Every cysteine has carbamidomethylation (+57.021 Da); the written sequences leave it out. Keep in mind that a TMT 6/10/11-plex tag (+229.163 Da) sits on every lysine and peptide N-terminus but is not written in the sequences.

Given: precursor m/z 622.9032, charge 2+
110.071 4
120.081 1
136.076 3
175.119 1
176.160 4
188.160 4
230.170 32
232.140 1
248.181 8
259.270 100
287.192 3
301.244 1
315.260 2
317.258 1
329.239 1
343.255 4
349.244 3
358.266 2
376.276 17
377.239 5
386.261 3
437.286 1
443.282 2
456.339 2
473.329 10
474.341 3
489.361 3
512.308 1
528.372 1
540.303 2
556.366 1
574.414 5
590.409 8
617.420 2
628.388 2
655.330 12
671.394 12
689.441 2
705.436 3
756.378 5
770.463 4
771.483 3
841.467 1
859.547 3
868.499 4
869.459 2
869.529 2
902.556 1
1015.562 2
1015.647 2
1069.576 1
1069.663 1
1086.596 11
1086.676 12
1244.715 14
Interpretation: GVGLDVVK
Confidence: 99%
Close rivals: n/a
Mods: only the fixed ones | Chemical formula: C51[13C]8H103N11[15N]2O15 | Precursor error: +1.0 ppm | Intensity explained: 26% | Bond coverage: 7 of 7 | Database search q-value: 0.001 | Source protein: Chemotaxis protein CheA (cheA, P29072) | Protein positions: 503-510 | Order taken from the database: none
Marked peaks:
- cleaved tag, 230.170
- b1, 287.192
- a2, 358.266
- y1, 376.276
- b2, 386.261
- b3, 443.282
- a4, 528.372
- b4, 556.366
- y3, 574.414
- b5, 671.394
- y4, 689.441
- b6, 770.463
- y6, 859.547
- b7, 869.529

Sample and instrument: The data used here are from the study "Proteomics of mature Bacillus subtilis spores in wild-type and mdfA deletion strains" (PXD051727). The sample was obtained from Bacillus subtilis PY79. Sample conditions: strain: PY79; material: mature spores; extract: high pH reversed-phase peptide fraction; fraction: 5. Digestion was done with trypsin. Acquisition instrument: Orbitrap Fusion.